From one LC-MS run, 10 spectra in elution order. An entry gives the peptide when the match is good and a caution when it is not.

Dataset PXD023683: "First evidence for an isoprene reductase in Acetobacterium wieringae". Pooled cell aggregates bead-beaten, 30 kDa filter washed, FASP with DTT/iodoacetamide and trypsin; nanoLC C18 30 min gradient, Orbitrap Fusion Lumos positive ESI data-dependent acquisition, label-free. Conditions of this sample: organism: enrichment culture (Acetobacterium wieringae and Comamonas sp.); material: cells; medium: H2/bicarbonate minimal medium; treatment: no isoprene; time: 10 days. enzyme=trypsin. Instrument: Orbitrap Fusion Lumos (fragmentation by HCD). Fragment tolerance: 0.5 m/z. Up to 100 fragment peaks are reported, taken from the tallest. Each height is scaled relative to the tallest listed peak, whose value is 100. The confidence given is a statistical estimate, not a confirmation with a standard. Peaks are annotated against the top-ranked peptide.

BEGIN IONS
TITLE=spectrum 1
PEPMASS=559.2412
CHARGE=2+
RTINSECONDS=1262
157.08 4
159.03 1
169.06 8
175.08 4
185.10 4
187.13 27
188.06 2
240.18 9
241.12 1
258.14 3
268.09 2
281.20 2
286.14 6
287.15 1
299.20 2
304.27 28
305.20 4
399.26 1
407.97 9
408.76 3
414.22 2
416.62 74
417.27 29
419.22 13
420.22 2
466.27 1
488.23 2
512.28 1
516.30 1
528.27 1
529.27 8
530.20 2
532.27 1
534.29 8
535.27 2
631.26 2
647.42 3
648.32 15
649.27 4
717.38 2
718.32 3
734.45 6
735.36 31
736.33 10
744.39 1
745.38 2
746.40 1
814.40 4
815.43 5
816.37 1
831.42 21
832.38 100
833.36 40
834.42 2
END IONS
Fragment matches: 832.38 -> y7; 416.62 -> y7 2+; 833.36 -> y7 13C; 735.36 -> y6; 304.27 -> y2; 187.13 -> b2; 648.32 -> y5; 419.22 -> y3; 736.33 -> y6 13C; 407.97 -> y7-H2O 2+; 169.06 -> b2-H2O; 534.29 -> y4; 815.43 -> y7-NH3; 157.08 -> y1-H2O; 649.27 -> y5 13C; 175.08 -> y1; 258.14 -> a3; 718.32 -> y6-NH3; 717.38 -> y6-H2O; 420.22 -> y3 13C; 631.26 -> y5-NH3; 535.27 -> y4 13C; 816.37 -> y7-NH3 13C
Match: EGVPSNN[Deamidated]DER (moderate); else EGVPSN[Deamidated]NDER (very weak)
Positional isomers that this scan does not fully resolve.

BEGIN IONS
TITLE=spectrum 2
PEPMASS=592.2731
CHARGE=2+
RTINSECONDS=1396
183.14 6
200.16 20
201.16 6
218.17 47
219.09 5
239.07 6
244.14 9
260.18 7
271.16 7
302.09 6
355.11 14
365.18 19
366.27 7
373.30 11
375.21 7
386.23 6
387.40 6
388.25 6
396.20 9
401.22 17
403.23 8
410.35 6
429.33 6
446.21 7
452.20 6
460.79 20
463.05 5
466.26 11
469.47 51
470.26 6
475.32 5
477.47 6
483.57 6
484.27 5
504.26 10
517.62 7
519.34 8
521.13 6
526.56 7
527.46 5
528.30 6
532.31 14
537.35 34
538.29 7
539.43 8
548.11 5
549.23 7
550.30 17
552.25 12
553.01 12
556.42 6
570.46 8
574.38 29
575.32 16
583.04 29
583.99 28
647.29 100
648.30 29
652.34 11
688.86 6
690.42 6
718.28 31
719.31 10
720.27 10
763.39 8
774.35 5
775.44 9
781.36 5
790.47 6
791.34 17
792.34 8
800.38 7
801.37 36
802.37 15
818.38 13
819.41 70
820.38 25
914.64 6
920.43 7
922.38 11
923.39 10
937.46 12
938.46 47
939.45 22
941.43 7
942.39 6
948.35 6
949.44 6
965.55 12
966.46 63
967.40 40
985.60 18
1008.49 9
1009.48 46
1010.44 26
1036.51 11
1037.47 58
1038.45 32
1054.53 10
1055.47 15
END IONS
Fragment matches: 647.29 -> b5; 819.41 -> b7; 966.46 -> b8; 1037.47 -> b9; 469.47 -> y8 2+; 218.17 -> y2; 967.40 -> b8 13C; 801.37 -> b7-H2O; 537.35 -> y5; 1038.45 -> b9 13C; 718.28 -> b6; 648.30 -> b5 13C; 820.38 -> b7 13C; 200.16 -> y2-H2O; 365.18 -> y3; 791.34 -> a7; 532.31 -> b4; 937.46 -> y8; 466.26 -> y4; 652.34 -> y6; 719.31 -> b6 13C; 504.26 -> a4; 763.39 -> y7-H2O; 403.23 -> b3; 519.34 -> y5-H2O or b9 2+; 375.21 -> a3; 538.29 -> y5 13C; 920.43 -> y8-NH3; 948.35 -> b8-H2O; 386.23 -> b3-NH3; 781.36 -> y7
Match: MDREN[Deamidated]ATFAK (very strong)

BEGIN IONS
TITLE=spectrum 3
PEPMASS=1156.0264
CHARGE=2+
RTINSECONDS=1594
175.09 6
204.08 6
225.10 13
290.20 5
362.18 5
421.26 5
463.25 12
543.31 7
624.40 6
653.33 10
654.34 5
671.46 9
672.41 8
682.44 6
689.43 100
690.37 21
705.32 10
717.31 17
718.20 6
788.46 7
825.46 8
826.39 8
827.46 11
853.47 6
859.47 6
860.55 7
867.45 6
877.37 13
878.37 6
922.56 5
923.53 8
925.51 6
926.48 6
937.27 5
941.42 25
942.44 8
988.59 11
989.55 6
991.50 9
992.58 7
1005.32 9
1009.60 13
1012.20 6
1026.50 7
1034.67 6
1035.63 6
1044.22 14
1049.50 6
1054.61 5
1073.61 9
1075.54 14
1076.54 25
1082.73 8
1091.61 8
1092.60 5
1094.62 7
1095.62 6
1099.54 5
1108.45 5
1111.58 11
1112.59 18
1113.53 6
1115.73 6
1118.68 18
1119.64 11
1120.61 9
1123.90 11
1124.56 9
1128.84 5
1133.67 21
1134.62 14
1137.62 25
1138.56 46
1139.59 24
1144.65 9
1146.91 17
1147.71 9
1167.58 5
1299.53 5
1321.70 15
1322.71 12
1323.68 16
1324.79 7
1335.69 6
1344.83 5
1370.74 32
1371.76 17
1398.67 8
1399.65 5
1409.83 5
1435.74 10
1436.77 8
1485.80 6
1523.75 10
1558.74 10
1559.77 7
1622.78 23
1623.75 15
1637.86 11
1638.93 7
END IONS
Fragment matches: 689.43 -> y6; 1370.74 -> y13; 941.42 -> b8; 1622.78 -> b15; 690.37 -> y6 13C; 1112.59 -> y20 2+; 1371.76 -> y13 13C; 1146.91 -> p-H2O 2+; 1323.68 -> b12; 1623.75 -> b15 13C; 1044.22 -> y19 2+; 225.10 -> b2; 463.25 -> y4; 988.59 -> y9; 1523.75 -> b14; 1144.65 -> y11; 671.46 -> y6-H2O; 942.44 -> b8 13C; 826.39 -> b7; 923.53 -> b8-H2O; 788.46 -> y7; 1324.79 -> b12 13C; 989.55 -> y9 13C; 859.47 -> y8; 1485.80 -> y14; 1167.58 -> b10; 362.18 -> y3; 421.26 -> b4
Match: SHPVEM[Oxidation]EDPEGVEAVPETNTK (very strong)

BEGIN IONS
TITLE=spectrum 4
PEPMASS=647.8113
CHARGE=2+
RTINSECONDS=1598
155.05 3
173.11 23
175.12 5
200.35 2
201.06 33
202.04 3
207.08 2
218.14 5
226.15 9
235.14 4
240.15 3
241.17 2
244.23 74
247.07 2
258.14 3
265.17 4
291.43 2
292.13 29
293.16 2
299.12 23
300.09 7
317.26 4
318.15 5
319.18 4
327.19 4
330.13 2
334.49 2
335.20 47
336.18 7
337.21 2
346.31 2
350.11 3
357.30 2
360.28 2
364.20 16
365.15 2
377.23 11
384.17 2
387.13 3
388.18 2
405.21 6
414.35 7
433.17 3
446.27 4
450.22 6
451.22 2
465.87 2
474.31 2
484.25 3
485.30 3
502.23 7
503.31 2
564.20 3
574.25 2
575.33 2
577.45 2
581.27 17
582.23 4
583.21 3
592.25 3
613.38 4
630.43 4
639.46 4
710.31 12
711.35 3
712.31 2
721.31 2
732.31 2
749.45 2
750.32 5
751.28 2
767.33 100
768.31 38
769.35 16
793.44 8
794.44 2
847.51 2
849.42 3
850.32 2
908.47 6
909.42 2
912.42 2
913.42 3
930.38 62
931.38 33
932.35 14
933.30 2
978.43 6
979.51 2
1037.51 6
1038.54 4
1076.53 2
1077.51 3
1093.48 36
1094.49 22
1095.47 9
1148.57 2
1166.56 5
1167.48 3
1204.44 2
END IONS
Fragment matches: 201.06 -> y2-NH3; 299.12 -> y3-H2O; 793.44 -> y7; 502.23 -> b4; 908.47 -> y8; 1037.51 -> y9; 978.43 -> b8; 218.14 -> y2; 1166.56 -> y10; 317.26 -> y3; 446.27 -> y4; 1038.54 -> y9 13C; 240.15 -> b2-H2O; 1167.48 -> y10 13C; 258.14 -> b2; 387.13 -> b3; 1077.51 -> b9; 849.42 -> b7; 485.30 -> b4-NH3; 484.25 -> b4-H2O; 474.31 -> a4; 575.33 -> y5; 794.44 -> y7 13C; 503.31 -> b4 13C; 909.42 -> y8 13C; 979.51 -> b8 13C
Match: KEEN[Deamidated]FAEEVAK (strong)

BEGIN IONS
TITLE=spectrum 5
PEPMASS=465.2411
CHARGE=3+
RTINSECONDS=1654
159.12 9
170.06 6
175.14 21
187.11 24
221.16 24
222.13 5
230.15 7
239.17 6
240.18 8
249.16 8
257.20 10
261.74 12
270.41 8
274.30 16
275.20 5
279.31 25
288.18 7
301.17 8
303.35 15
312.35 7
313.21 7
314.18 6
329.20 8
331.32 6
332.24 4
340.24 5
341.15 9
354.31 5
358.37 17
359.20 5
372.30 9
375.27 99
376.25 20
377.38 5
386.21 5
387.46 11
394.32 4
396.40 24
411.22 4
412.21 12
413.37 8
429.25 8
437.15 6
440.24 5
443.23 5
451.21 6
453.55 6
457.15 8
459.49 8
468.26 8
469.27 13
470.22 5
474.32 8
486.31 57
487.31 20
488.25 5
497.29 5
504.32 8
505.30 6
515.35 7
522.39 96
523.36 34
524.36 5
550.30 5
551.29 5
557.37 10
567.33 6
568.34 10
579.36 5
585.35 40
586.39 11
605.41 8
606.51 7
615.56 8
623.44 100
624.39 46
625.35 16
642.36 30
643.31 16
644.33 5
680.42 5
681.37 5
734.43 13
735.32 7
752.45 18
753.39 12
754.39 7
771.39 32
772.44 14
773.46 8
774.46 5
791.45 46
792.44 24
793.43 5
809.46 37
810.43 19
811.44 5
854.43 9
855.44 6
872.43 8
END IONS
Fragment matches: 623.44 -> y5; 375.27 -> y3; 522.39 -> y4; 486.31 -> b5; 624.39 -> y5 13C; 585.35 -> b6; 809.46 -> y7; 523.36 -> y4 13C; 771.39 -> b8; 642.36 -> b7; 396.40 -> y7-H2O 2+; 175.14 -> y1; 376.25 -> y3 13C; 487.31 -> b5 13C; 810.43 -> y7 13C; 752.45 -> y6; 643.31 -> b7 13C; 274.30 -> y2; 772.44 -> b8 13C; 734.43 -> y6-H2O; 469.27 -> b5-NH3; 412.21 -> b4-NH3; 261.74 -> y4 2+; 586.39 -> b6 13C; 257.20 -> b2; 854.43 -> b9-H2O; 372.30 -> b3; 605.41 -> y5-H2O; 872.43 -> b9; 468.26 -> b5-H2O; 429.25 -> b4; 240.18 -> b2-NH3; 504.32 -> y4-H2O; 735.32 -> y6-H2O 13C; 567.33 -> b6-H2O; 239.17 -> b2-H2O; 470.22 -> b5-NH3 13C; 386.21 -> b8 2+; 411.22 -> b4-H2O
Match: KQN[Deamidated]GGVGETFTVR (very strong)

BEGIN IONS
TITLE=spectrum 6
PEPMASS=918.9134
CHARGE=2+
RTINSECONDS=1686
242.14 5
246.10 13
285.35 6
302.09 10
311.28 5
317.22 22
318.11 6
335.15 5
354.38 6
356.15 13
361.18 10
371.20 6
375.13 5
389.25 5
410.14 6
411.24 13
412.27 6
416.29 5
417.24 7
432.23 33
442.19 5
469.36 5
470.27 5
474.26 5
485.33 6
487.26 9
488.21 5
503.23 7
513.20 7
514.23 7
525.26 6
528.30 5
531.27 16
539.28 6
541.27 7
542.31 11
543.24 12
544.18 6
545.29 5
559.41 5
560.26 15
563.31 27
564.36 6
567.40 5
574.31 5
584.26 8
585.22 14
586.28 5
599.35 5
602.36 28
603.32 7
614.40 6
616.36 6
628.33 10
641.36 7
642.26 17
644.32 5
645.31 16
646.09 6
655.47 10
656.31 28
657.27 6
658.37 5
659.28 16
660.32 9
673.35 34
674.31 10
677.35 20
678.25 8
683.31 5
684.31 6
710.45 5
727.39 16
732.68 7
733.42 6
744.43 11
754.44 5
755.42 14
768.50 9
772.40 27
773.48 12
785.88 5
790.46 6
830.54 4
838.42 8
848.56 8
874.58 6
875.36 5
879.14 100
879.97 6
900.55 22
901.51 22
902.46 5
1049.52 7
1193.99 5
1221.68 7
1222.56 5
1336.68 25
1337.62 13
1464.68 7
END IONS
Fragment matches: 673.35 -> b6; 602.36 -> y12-H2O 2+; 656.31 -> b6-NH3; 772.40 -> y7-H2O; 1336.68 -> y13; 901.51 -> y9-NH3 or b8-H2O; 900.55 -> y9-H2O; 645.31 -> a6; 560.26 -> y5; 1337.62 -> y13 13C; 543.24 -> y5-NH3; 773.48 -> y7-H2O 13C; 542.31 -> y5-H2O; 302.09 -> b2; 655.47 -> b6-H2O; 674.31 -> b6 13C; 768.50 -> y15 2+; 503.23 -> y4; 1049.52 -> y10; 1464.68 -> y14; 1221.68 -> y12; 657.27 -> b6-NH3 13C; 790.46 -> y7; 544.18 -> y5-NH3 13C; 485.33 -> y4-H2O; 616.36 -> b5; 599.35 -> b5-NH3; 1222.56 -> y12 13C; 375.13 -> y3; 830.54 -> y8-NH3
Match: DWAKN[Deamidated]GDMAGTEGQSLR (very strong)

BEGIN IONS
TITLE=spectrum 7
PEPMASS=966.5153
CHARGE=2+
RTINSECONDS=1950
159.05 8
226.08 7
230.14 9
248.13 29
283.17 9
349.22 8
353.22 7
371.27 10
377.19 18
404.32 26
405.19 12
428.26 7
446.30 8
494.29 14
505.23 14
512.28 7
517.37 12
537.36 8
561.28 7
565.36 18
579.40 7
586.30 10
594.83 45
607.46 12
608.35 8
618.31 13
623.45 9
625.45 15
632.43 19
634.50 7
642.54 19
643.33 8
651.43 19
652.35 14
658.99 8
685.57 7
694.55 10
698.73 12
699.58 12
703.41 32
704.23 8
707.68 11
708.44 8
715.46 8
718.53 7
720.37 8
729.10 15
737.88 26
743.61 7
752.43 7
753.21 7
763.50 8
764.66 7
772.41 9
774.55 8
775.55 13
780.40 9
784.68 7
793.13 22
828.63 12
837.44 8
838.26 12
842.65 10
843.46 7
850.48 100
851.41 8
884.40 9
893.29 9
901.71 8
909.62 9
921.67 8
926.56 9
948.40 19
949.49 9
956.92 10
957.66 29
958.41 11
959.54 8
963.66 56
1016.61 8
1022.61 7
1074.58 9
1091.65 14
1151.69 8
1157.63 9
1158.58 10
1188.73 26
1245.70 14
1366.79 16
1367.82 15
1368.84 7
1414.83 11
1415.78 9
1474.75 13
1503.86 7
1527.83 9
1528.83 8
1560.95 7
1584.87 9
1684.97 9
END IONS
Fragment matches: 248.13 -> y2; 404.32 -> y4; 793.13 -> b15 2+; 565.36 -> b5; 1366.79 -> y13; 1367.82 -> y13 13C; 652.35 -> b6; 517.37 -> y5; 1414.83 -> b13; 842.65 -> b16 2+; 956.92 -> p-H2O 2+; 371.27 -> b3; 230.14 -> a2 or y2-H2O; 780.40 -> b7; 1157.63 -> b10; 1415.78 -> b13 13C; 1584.87 -> b15; 1527.83 -> b14; 909.62 -> b8; 774.55 -> y8; 1528.83 -> b14 13C; 921.67 -> y9; 837.44 -> y16 2+; 537.36 -> a5; 1151.69 -> y11; 763.50 -> b7-NH3; 428.26 -> b4; 579.40 -> b10 2+; 1503.86 -> y14; 1022.61 -> y10; 634.50 -> b6-H2O; 743.61 -> y14-H2O 2+; 353.22 -> b3-H2O; 1560.95 -> y15
Match: KELGHSQETFGSLLGVTK isolated at M+1 (very strong)

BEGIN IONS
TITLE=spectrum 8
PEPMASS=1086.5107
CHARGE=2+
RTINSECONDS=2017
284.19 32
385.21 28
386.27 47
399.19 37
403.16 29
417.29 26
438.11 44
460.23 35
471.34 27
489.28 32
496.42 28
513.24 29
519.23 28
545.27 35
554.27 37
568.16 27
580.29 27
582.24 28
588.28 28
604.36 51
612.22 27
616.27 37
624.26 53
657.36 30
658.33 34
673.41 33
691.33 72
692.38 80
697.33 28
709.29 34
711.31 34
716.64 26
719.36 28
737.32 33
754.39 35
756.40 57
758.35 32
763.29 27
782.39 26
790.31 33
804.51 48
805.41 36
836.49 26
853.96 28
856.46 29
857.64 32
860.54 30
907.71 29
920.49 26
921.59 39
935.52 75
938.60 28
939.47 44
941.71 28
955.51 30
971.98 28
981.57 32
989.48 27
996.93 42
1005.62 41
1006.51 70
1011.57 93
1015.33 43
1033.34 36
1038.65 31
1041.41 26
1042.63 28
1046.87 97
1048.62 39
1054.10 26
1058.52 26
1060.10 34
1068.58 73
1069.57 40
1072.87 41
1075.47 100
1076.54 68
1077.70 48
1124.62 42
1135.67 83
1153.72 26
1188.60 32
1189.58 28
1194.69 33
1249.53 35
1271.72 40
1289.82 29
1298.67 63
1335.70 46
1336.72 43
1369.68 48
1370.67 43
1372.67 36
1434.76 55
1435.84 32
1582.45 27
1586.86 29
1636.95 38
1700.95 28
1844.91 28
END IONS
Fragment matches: 1135.67 -> y10; 935.52 -> y8; 691.33 -> y6; 1298.67 -> y11; 604.36 -> y5; 804.51 -> y7; 1369.68 -> y12; 386.27 -> b5; 1370.67 -> y12 13C; 1124.62 -> b12; 1048.62 -> y9; 856.46 -> b10-H2O
Match: VAGTGSNDTAYSIMLSQEAEK (strong)

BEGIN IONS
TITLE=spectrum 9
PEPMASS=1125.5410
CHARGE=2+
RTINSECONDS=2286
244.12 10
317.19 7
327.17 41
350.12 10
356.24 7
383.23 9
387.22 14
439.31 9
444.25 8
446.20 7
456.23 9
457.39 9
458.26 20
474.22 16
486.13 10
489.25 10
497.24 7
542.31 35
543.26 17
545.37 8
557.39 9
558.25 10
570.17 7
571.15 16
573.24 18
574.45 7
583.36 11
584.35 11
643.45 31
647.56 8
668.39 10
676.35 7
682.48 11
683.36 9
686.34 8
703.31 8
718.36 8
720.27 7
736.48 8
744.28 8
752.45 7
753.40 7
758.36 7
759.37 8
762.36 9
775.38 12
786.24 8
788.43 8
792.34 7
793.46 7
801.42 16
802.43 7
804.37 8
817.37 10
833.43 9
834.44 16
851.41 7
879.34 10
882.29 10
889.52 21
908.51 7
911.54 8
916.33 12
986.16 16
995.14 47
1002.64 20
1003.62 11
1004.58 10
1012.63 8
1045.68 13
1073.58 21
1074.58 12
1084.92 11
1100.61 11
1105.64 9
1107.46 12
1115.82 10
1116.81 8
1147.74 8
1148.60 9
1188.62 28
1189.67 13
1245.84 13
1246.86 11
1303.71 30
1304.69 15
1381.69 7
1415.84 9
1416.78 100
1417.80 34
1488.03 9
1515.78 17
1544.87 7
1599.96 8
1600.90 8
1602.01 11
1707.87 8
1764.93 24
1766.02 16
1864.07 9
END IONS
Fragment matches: 1416.78 -> y13; 995.14 -> y19 2+; 542.31 -> y5; 1417.80 -> y13 13C; 643.45 -> y6; 1303.71 -> y12; 1188.62 -> y11; 889.52 -> y8; 1073.58 -> y10; 1002.64 -> y9; 1515.78 -> y14; 834.44 -> b8; 1304.69 -> y12 13C; 1189.67 -> y11 13C; 1074.58 -> y10 13C; 1003.62 -> y9 13C; 817.37 -> b8-NH3; 244.12 -> b2-H2O; 456.23 -> b5-NH3; 718.36 -> b7-NH3; 570.17 -> b6-H2O; 317.19 -> y3
Match: FNPGGDFVIDN[Deamidated]AIMDTPQVAK (very strong)

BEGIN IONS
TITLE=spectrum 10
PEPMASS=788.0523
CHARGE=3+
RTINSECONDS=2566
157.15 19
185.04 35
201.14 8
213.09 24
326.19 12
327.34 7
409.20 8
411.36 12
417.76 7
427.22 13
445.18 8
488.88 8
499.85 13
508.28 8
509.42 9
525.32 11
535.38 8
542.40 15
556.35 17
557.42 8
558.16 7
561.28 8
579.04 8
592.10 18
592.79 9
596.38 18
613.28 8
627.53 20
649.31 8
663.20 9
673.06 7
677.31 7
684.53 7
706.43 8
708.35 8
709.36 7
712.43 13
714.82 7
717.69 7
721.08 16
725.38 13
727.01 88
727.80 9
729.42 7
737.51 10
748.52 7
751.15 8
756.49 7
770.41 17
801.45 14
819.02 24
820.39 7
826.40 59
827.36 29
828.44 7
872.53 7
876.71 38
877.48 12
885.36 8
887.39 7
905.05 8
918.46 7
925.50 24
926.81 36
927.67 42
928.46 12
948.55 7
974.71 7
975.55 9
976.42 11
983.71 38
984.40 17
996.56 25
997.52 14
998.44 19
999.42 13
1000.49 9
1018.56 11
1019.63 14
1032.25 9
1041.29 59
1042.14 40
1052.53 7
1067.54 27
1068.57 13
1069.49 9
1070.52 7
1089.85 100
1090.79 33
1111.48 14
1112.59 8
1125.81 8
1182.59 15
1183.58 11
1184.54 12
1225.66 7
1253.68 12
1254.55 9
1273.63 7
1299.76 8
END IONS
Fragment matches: none made
Match: none found